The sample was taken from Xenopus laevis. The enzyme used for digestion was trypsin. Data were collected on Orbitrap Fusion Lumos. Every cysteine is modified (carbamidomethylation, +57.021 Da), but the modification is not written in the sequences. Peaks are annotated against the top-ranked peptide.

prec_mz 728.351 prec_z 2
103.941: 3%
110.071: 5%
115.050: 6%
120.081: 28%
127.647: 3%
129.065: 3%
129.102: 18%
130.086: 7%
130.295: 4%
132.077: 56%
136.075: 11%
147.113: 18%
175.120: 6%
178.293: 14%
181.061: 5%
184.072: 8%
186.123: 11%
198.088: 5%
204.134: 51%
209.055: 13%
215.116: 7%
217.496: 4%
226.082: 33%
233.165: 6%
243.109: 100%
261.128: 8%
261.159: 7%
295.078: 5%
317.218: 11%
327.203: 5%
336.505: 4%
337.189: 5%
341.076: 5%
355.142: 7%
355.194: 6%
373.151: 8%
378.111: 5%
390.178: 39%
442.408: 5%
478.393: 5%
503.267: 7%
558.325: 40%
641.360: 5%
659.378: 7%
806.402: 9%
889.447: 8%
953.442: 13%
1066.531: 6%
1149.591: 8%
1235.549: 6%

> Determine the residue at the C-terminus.
Lysine [K].

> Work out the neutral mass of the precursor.
Taking the proton mass 1.00728 off the m/z and then multiplying by 2 gives 1454.687 Da.

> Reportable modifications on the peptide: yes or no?
Yes, it is modified: oxidation on M5 and oxidation on M6.

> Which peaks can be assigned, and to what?
120.081	imm(F)
129.102	y1-18
130.086	y1-17
147.113	y1
186.123	y2-18
204.134	y2
215.116	a2
226.082	b2-17
233.165	internal FL-28
243.109	b2
261.128	internal LM[+15.9949]
261.159	internal FL
295.078	internal M[+15.9949]M[+15.9949]
317.218	y3
373.151	b3-17
390.178	b3
558.325	y6
641.360	y7-18
659.378	y7
806.402	y8
889.447	y9-64
953.442	y9
1066.531	y10
1149.591	y11-64
1235.549	b11-17

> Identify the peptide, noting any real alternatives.
NQFLM[+15.9949]M[+15.9949]TPGSIGK (0.99)

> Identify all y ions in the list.
y1, y2, y3, y6, y7, y8, y9 and y10.

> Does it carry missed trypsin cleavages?
None present.